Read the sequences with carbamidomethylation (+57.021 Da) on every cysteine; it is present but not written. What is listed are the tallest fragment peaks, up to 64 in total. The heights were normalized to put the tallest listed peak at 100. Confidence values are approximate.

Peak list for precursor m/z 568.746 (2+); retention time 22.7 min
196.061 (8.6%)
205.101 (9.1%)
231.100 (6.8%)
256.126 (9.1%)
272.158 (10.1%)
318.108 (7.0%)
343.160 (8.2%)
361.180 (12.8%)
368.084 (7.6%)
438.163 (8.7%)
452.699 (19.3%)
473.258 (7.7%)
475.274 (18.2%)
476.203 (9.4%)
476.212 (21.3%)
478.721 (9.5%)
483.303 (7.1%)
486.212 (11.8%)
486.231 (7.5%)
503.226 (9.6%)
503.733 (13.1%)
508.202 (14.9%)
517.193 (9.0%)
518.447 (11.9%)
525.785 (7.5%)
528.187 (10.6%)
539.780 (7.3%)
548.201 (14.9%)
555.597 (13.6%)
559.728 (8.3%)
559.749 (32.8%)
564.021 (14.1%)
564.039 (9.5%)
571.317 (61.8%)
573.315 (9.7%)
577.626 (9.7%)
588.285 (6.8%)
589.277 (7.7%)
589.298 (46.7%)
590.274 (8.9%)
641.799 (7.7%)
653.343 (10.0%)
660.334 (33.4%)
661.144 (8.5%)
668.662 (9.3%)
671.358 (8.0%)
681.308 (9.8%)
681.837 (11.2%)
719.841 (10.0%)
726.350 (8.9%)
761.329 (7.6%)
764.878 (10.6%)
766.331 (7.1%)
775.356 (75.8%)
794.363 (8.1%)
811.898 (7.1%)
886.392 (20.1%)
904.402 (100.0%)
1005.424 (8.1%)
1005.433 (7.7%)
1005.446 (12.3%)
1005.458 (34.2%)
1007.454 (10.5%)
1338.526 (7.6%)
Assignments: 205.101 [a2], 361.180 [y3], 452.699 [y8++], 476.212 [y4], 503.226 [y9++], 548.201 [b5], 559.749 [parent-H2O++], 589.298 [y5], 660.334 [y6], 775.356 [y7], 886.392 [y8-H2O], 904.402 [y8], 1005.446 [y9]
Best candidate: MTEDAIDGER
Certainty: 0.99
Modified residues: none
Intensity explained: 42%
Bonds covered: 7 of 9
From protein: Complement C3 (C3, Q2UVX4)
Species: Bos taurus
Neutral mass: 1135.477 Da
Termini: one end was not made by the enzyme
Residues whose order the peaks leave open: G8-R10

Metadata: The sample under study is from Candidatus Lokiarchaeum ossiferum. Sample details: material: formaldehyde-crosslinked cell lysate; treatment: anti-Lokiactin antibody pull-down; extract: immunoprecipitation, on-bead digest. The digestion used trypsin. Instrument = timsTOF HT.